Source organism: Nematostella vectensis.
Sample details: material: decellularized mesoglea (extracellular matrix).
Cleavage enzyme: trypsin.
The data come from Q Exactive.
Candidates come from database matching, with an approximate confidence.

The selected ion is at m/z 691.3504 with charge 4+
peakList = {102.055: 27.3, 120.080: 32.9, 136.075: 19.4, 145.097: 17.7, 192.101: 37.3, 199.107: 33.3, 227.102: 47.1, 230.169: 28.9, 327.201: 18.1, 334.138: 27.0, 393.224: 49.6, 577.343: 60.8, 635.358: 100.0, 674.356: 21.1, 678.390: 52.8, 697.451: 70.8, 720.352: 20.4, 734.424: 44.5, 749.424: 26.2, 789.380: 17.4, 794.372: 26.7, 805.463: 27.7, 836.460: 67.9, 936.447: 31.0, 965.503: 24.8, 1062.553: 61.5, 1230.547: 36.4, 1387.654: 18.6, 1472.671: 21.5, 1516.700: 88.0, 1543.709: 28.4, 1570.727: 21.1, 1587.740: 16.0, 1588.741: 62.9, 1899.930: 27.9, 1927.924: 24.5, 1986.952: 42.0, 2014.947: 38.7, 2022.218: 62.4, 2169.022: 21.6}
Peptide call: (tmt)-YLEVASNETLEAIPESATAIFAR and a calcium ion in place of two protons (+37.947 Da), position not fixed by the fragments
ID confidence: 0.90
Protein: AAA+ ATPase domain-containing protein (NEMVEDRAFT_v1g159788, A7RKK0) | Taxon: Nematostella vectensis
Peak assignments:
| m/z | ion |
|---|---|
| 393.224 | y3+ |
| 577.343 | y5+ |
| 678.390 | y6+ |
| 749.424 | y7+ |
| 836.460 | y8+ |
| 965.503 | y9+ |
| 1062.553 | y10+ |
| 635.358 | b3+ |
| 734.424 | b4+ |
| 805.463 | b5+ |
| 1387.654 | b10+ |
| 1516.700 | b11+ |
| 1587.740 | b12+ |
| 199.107 | int PE-CO |
| 227.102 | int PE |
| 102.055 | imm E |
| 120.080 | imm F |
| 136.075 | imm Y |
| 230.169 | cleaved tag |